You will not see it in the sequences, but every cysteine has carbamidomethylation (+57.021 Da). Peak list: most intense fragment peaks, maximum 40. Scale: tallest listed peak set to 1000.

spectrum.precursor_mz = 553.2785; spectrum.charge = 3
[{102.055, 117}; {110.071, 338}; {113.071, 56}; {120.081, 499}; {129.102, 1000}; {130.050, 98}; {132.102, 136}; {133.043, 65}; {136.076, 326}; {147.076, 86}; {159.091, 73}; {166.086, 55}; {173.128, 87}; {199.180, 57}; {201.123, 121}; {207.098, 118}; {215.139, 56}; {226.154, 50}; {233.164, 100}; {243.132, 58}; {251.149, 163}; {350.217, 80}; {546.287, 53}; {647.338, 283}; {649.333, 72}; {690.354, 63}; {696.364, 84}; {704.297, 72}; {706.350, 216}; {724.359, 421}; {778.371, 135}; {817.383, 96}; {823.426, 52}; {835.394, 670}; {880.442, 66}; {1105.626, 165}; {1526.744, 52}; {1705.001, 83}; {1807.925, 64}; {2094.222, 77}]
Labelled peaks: {"132.10": "y1", "546.29": "y4", "647.34": "y5", "778.37": "y6", "835.39": "y7", "251.15": "b2", "350.22": "b3", "724.36": "b7", "823.43": "b8", "880.44": "b9", "243.13": "y2-H2O", "817.38": "y7-H2O", "649.33": "b6-H2O", "706.35": "b7-H2O", "696.36": "a7", "173.13": "int VT-CO", "201.12": "int VT", "102.06": "imm(E)", "110.07": "imm(H)"}
Sequence: LHVTDTGVGMTREEL
Assignment confidence: very strong
Mods: none
Molecular formula: C69H116N20O25S
Calculated mass: 1656.8141 Da
Protein: Endoplasmin (Hsp90b1, P08113)
Residues: 145-159
Observed mass: 1656.814 Da
Residues the ladder does not order: L1-H2, T4-G7, R12-E14

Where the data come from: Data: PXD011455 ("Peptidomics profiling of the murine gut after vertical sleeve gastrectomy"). Sample species: Mus musculus. Recorded for this sample: extract: 80% acetonitrile supernatant, HLB solid phase extraction, reduced and alkylated peptides. These are peptides measured without any protease digest. Recorded on Q Exactive.